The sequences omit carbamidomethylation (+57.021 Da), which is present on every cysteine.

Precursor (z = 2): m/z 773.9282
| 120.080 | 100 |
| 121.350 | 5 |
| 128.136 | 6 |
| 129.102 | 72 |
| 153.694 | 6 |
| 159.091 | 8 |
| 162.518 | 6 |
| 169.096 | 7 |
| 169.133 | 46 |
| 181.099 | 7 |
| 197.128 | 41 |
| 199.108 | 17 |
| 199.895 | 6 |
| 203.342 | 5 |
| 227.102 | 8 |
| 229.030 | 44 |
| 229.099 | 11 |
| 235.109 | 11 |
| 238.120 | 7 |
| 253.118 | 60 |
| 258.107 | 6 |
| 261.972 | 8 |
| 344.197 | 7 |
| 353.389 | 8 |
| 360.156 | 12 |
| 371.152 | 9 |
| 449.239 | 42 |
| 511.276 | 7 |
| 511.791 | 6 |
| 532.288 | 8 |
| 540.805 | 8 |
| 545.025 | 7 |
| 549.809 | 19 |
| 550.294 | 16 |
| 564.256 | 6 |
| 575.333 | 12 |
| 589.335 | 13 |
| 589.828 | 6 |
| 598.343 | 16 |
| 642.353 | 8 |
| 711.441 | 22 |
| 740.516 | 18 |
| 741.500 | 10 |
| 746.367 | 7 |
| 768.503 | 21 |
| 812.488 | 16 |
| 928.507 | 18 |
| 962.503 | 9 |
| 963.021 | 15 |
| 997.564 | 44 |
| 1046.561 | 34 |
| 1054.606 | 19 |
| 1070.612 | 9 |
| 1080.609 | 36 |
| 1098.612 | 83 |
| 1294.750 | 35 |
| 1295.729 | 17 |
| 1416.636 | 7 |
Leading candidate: KVLEQLTGQTPVFS
Reliability: highly likely, 90%
Other candidates: none found
Modifications: none
Monoisotopic mass: 1545.8403 Da
Mass error: +1.0 ppm
Explained intensity: 58%
Backbone bonds with an ion: 6 of 13
From protein: Large ribosomal subunit protein uL5 (RPL11, P62913)
Location: 38-51
Observed mass: 1545.842 Da
Stretches of unproven order: K1-L6, G8-Q9, F13-S14
Peak labels:
120.080: imm(F)
1098.612: b10
253.118: y2
169.133: internal PV-CO
997.564: b9
449.239: y4
197.128: internal PV
1080.609: b10-H2O
1294.750: b12
711.441: b6
549.809: b10 2+
199.108: internal TP
550.294: y5
598.343: b11 2+
812.488: b7
589.335: b11-H2O 2+
235.109: y2-H2O
540.805: b10-H2O 2+
181.099: internal TP-H2O
344.197: internal PVF
589.828: b11-NH3 2+
258.107: internal EQ

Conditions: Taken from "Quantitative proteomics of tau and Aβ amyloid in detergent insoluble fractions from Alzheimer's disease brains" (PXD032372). The sample is from Homo sapiens. The sample: material: frontal cortex; clinical group: Alzheimer's disease. The enzyme used for digestion was Lys-N. Spectra were recorded on Orbitrap Eclipse using HCD fragmentation.